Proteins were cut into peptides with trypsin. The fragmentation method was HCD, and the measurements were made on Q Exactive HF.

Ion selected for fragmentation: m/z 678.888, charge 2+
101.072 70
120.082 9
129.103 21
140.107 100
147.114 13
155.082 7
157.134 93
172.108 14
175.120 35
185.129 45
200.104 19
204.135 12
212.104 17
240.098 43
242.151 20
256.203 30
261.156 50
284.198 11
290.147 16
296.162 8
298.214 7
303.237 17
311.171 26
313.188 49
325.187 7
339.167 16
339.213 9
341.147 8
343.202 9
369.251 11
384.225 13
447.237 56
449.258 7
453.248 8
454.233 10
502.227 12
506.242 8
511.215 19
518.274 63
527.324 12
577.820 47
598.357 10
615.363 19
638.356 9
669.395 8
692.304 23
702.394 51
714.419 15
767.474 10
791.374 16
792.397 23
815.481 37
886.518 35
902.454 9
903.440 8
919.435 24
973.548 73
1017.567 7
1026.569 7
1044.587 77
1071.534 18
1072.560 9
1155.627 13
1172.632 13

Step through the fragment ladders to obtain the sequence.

The uncharged mass of the precursor at m/z 678.888 (2+) is 1355.761 Da.

y ions, from the C-terminus, starting at water plus a proton (19.018):
y1 147.114: +128.096 = K
y2 204.135: +57.021 = G
y3 261.156: +57.021 = G
y4 447.237: +186.081 = W
y5 518.274: +71.037 = A
y 702.394: +184.120 = possibly A + L/I
y 815.481: +113.087 = L/I
y 886.518: +71.037 = A
y 973.548: +87.030 = S
y 1044.587: +71.039 = A
MH+ - last y ion: 312.18 = residues left unassigned

b series (read from the N-terminus; start 1.007, a proton):
b2 185.129: +184.122 = possibly A + L/I
b3 313.188: +128.059 = Q
b4 384.225: +71.037 = A

Sequence with mass gaps: [184.122]QASAL[184.120]AWGGK. L is written for L/I.

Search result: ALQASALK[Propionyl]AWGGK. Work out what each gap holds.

AL accounts for the 184.122 gap (calc. 184.121).
K[Propionyl] accounts for the 184.120 gap (calc. 184.121).
Calculated mass 1355.756 Da; observed 1355.761 Da.

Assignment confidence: 0.90
Peak labels:
ion	m/z
immonium Q	101.072
y1-H2O	129.103
y1	147.114
a2	157.134
internal QA-CO	172.108
b2	185.129
internal QA	200.104
y2	204.135
internal LQ	242.151
y3	261.156
b3-NH3	296.162
internal LK[Propionyl]	298.214
b3	313.188
internal ALK[Propionyl]	369.251
b4	384.225
y4	447.237
b5-H2O	453.248
b5-NH3	454.233
y5	518.274
y11-H2O^2+	577.820
b7-NH3	638.356
y6	702.394
y7	815.481
y8	886.518
y9	973.548
y10-H2O	1026.569
y10	1044.587
y11-NH3	1155.627